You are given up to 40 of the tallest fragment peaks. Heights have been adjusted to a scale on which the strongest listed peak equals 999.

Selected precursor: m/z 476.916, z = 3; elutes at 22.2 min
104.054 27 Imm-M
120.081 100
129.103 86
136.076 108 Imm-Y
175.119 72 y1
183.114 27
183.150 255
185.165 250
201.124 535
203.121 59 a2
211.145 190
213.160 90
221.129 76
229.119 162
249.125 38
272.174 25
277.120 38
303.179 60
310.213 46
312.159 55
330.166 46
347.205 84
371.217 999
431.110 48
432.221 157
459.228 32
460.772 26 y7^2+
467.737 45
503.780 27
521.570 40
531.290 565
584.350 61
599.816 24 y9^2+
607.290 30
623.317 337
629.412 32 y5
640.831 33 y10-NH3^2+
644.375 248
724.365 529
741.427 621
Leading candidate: MVYDYQVNLKR (moderate)
Neutral mass: 1427.726 Da

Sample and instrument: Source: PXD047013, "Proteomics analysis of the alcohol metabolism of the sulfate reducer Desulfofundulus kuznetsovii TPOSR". The origin of the sample is Desulfofundulus sp. TPOSR. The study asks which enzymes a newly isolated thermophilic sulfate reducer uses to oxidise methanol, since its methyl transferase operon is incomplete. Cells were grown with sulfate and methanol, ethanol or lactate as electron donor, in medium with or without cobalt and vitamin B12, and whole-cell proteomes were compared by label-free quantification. Sample conditions: strain: TPOSR (DSM 110707); genome: GCF_011393055.1; material: cells; treatment: lactate (20 mM) as electron donor; time: mid-exponential phase. Proteins were subjected to digestion with trypsin. Acquired on Orbitrap Exploris 480 with HCD.